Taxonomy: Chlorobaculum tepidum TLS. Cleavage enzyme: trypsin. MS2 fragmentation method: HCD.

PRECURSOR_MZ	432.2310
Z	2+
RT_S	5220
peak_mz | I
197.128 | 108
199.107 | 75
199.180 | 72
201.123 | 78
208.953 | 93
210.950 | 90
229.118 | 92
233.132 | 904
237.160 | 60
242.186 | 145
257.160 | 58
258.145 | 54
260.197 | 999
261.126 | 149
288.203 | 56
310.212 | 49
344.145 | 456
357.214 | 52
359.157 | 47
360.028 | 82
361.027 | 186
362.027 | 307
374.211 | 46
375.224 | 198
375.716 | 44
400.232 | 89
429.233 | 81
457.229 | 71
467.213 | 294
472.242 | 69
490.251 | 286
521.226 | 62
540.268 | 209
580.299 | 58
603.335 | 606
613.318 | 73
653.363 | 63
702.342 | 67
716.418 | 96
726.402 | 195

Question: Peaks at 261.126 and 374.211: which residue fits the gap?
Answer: Gap: 113.085 | Match: leucine or isoleucine (L/I) | Residue mass: 113.084

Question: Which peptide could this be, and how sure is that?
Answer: M(+15.99)ILDDLK 99%

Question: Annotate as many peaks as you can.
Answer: 197.128: b2-CH4SO, 201.123: internal LD-CO, 229.118: internal LD, 233.132: a2, 242.186: y2-H2O, 260.197: y2, 261.126: b2, 310.212: b3-CH4SO, 344.145: internal LDD, 357.214: y3-H2O, 374.211: b3, 375.224: y3, 400.232: precursor-CH4SO^2+, 457.229: internal ILDD, 472.242: y4-H2O, 490.251: y4, 540.268: b5-CH4SO, 603.335: y5, 716.418: y6